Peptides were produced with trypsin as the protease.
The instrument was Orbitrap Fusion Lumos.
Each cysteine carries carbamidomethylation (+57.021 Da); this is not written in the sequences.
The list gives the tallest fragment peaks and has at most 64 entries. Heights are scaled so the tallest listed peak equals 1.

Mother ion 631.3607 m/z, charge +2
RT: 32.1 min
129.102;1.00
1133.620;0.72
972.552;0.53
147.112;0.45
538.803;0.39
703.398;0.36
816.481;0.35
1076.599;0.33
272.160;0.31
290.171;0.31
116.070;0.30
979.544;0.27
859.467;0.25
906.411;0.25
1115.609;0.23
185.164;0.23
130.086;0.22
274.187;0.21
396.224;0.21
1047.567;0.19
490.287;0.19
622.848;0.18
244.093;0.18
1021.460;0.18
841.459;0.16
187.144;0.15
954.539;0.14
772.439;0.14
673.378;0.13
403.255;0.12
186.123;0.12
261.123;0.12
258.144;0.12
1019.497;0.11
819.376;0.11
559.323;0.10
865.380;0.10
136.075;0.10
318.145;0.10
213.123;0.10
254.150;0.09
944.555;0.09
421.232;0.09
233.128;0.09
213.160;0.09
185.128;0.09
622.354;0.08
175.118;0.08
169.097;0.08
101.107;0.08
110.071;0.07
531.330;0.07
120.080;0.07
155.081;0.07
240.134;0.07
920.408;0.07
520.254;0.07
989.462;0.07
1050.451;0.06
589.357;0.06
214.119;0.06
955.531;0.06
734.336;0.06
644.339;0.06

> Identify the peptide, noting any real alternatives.
* KGPYINVSLE[Methyl]K	0.90

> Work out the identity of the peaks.
147.112 (y(1)) | 290.171 (y(2)) | 403.255 (y(3)) | 490.287 (y(4)) | 589.357 (y(5)) | 703.398 (y(6)) | 816.481 (y(7)) | 979.544 (y(8)) | 1076.599 (y(9)) | 538.803 (y(9)^2) | 1133.620 (y(10)) | 186.123 (b(2)) | 559.323 (b(5)) | 772.439 (b(7)) | 859.467 (b(8)) | 972.552 (b(9)) | 1115.609 (b(10)) | 129.102 (y(1)-H2O) | 130.086 (y(1)-NH3) | 272.160 (y(2)-H2O) | 169.097 (b(2)-NH3) | 841.459 (b(8)-H2O) | 421.232 (b(8)-H2O^2) | 954.539 (b(9)-H2O) | 955.531 (b(9)-NH3) | 101.107 (a(1)) | 531.330 (a(5)) | 944.555 (a(9)) | 622.354 (precursor-H2O^2) | 622.848 (precursor-NH3^2) | 155.081 (int GP) | 214.119 (int NV) | 233.128 (int PY-CO) | 261.123 (int PY) | 318.145 (int GPY) | 136.075 (Y immonium)

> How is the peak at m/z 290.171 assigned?
At m/z 290.171 the ion is y(2), which denotes the last 2 residues (EK), charge 1+.